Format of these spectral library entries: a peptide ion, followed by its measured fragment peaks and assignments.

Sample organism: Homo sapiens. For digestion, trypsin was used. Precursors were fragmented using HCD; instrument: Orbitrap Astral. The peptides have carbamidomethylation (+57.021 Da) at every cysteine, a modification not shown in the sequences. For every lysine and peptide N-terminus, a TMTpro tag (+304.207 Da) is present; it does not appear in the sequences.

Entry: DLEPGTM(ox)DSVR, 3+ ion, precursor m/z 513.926
155.082 / 10 "PG internal"; 175.119 / 19 "y1"; 361.219 / 28 "y3"; 382.176 / 5 "y7-H2O++"; 385.156 / 5
398.700 / 13; 407.704 / 16 "y8-CH4SO++"; 419.238 / 5; 420.241 / 100 "b1"; 430.701 / 31 "y8-H2O++"
439.703 / 30 "y8++"; 476.195 / 5; 476.245 / 17 "y4"; 505.331 / 15 "a2"; 507.922 / 12 "precursor-H2O+++"
533.269 / 7; 533.324 / 74 "b2"; 559.281 / 9 "y5-CH4SO"; 623.283 / 12 "y5"; 626.875 / 4
627.590 / 19; 627.836 / 19; 634.372 / 17 "a3"; 660.329 / 14 "y6-CH4SO"; 661.358 / 6
662.367 / 91 "b3"; 689.406 / 4; 692.409 / 15; 699.343 / 11; 703.683 / 6
717.351 / 34 "y7-CH4SO"; 724.330 / 5 "y6"; 728.873 / 7; 763.339 / 6 "y7-H2O"; 781.355 / 17 "y7"
796.394 / 22; 814.405 / 28 "y8-CH4SO"; 860.389 / 7 "y8-H2O"; 878.402 / 18 "y8"; 907.420 / 5
Chance of being right: 99%

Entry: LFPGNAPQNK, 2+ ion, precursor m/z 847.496
156.078 / 19; 175.155 / 12; 197.056 / 20; 219.101 / 12; 244.107 / 12
295.102 / 12; 305.212 / 15 "cleaved tag"; 335.186 / 13; 358.171 / 15; 390.303 / 30 "a1"
413.239 / 12; 418.298 / 91 "b1"; 451.329 / 12; 526.224 / 14; 537.377 / 36 "a2"
565.314 / 20 "y8++"; 565.365 / 100 "b2"; 600.313 / 12; 600.381 / 16; 610.188 / 13
633.348 / 13; 643.305 / 29; 675.410 / 31 "y3-H2O"; 693.414 / 13 "y3"; 734.397 / 28
735.366 / 12; 743.392 / 25; 790.484 / 52 "y4"; 804.383 / 42; 813.326 / 14
830.359 / 21; 844.247 / 15; 876.527 / 17 "a6"; 904.515 / 21 "b6"; 973.501 / 35
1120.583 / 19; 1129.626 / 54 "b8"; 1214.485 / 13; 1532.871 / 12; 1707.751 / 18
Chance of being right: 99%

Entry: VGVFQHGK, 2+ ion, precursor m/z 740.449
110.071 / 44 "immonium H"; 179.175 / 29; 207.641 / 29; 230.170 / 24; 305.213 / 32 "cleaved tag"
308.170 / 22; 385.194 / 35; 404.285 / 67 "b1"; 418.296 / 38; 437.212 / 24
461.308 / 31 "b2"; 471.225 / 22; 508.345 / 100 "y2"; 549.780 / 28; 576.347 / 26
607.309 / 36; 615.270 / 58; 616.853 / 33; 673.819 / 30; 674.904 / 49
678.732 / 24; 707.443 / 54 "b4"; 718.925 / 22; 755.471 / 31; 756.427 / 27 "y4-NH3"
764.411 / 22; 764.912 / 49; 835.500 / 44 "b5"; 871.204 / 57; 1039.516 / 47
1056.494 / 58; 1096.488 / 25; 1157.631 / 25; 1167.683 / 26; 1175.679 / 29
1184.138 / 23; 1193.927 / 51; 1205.171 / 24; 1318.759 / 32; 1323.785 / 47
Chance of being right: 98%

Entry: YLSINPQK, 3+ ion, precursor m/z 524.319
110.072 / 12; 115.086 / 24; 226.117 / 21 "PQ internal"; 230.169 / 26; 305.213 / 19 "cleaved tag"
323.224 / 10; 330.205 / 28 "y3-NH3++"; 338.719 / 49 "y3++"; 383.537 / 12; 425.802 / 9
440.265 / 9; 447.274 / 9; 451.318 / 100 "y1"; 468.276 / 52 "b1"; 483.276 / 12
508.326 / 10; 514.288 / 12; 535.316 / 12; 538.958 / 9; 561.371 / 10 "y2-H2O"
563.774 / 11; 564.404 / 11; 579.379 / 24 "y2"; 581.359 / 40 "b2"; 613.584 / 14
650.378 / 26 "b3-H2O"; 658.846 / 14; 668.391 / 69 "b3"; 676.430 / 56 "y3"; 701.609 / 27
706.897 / 9; 714.174 / 17; 756.576 / 15; 769.952 / 16; 781.476 / 17 "b4"
895.520 / 36 "b5"; 953.990 / 27; 955.020 / 9; 1029.231 / 11; 1118.859 / 12
Chance of being right: 99%